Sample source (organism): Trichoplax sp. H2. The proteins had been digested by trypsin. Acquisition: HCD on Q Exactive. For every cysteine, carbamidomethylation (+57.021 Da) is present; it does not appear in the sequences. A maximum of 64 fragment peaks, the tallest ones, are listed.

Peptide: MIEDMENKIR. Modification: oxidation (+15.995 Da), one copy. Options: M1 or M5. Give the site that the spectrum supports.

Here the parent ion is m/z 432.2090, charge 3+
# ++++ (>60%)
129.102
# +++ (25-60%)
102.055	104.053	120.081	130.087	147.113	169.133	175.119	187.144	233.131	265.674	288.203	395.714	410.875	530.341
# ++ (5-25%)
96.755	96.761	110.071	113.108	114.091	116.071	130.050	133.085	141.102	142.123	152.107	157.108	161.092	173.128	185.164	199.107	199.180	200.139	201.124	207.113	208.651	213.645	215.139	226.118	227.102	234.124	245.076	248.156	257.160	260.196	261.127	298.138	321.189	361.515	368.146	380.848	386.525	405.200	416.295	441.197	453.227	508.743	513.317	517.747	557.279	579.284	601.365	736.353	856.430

What is seen for y6^2 at 395.714, y7^2 at 453.227 and y8^2 at 517.747 fits M1 and does not fit M5. The site is M1: M[Oxidation]IEDMENKIR.

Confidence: 99%
Assigned peaks: 175.119: y1 | 288.203: y2 | 416.295: y3 | 208.651: y3^2 | 530.341: y4 | 265.674: y4^2 | 395.714: y6^2 | 453.227: y7^2 | 517.747: y8^2 | 261.127: b2 | 157.108: y1-H2O | 200.139: y3-NH3^2 | 513.317: y4-NH3 | 257.160: y4-NH3^2 | 321.189: y5-H2O^2 | 508.743: y8-H2O^2 | 441.197: b4-CH4SO | 233.131: a2 | 410.875: precursor-CH4SO^3 | 102.055: immonium E | 104.053: immonium M